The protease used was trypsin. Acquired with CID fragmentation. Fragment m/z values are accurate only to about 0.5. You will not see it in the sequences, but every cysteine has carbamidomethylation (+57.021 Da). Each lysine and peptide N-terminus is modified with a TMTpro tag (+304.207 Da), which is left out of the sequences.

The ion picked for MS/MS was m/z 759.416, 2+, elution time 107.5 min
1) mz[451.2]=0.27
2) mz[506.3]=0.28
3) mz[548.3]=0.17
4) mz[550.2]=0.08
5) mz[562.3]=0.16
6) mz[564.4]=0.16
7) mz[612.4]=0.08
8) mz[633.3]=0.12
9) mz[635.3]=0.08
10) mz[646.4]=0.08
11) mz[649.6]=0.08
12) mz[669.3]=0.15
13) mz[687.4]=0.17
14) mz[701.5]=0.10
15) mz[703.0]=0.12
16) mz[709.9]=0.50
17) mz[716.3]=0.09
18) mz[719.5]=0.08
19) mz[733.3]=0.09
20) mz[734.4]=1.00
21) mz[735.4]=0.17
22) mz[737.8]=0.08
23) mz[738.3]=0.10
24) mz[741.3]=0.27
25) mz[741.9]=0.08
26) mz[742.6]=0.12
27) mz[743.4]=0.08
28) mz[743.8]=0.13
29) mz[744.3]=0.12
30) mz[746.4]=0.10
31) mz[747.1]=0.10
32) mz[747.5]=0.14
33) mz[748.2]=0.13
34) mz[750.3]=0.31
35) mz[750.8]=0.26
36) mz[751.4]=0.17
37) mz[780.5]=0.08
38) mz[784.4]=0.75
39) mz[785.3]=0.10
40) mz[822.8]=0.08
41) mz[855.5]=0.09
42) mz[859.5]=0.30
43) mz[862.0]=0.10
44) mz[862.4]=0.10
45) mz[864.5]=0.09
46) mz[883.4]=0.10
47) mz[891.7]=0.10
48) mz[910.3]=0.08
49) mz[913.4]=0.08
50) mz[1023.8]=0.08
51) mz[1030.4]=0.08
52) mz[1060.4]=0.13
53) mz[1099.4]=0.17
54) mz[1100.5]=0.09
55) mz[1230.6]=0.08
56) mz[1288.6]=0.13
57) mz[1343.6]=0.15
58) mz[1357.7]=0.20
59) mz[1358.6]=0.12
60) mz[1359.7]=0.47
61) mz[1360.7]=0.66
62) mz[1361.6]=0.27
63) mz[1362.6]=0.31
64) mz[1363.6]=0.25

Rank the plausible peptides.
NSYDVFSLLR
Confidence in the match: very high, 99%

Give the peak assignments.
506.3 → b2
550.2 → y9 2+
635.3 → y5
669.3 → b3
734.4 → y6
735.4 → y6 isotope
750.3 → p-H2O 2+
784.4 → b4
785.3 → b4 isotope
883.4 → b5
1030.4 → b6
1099.4 → y9 or b7-H2O
1230.6 → b8
1343.6 → b9

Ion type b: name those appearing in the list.
b2, b3, b4, b5, b6, b8 and b9.

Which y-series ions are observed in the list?
y5, y6 and y9.

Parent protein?
UV radiation resistance-associated gene protein (UVRAG, Q9P2Y5), residues 189 to 198.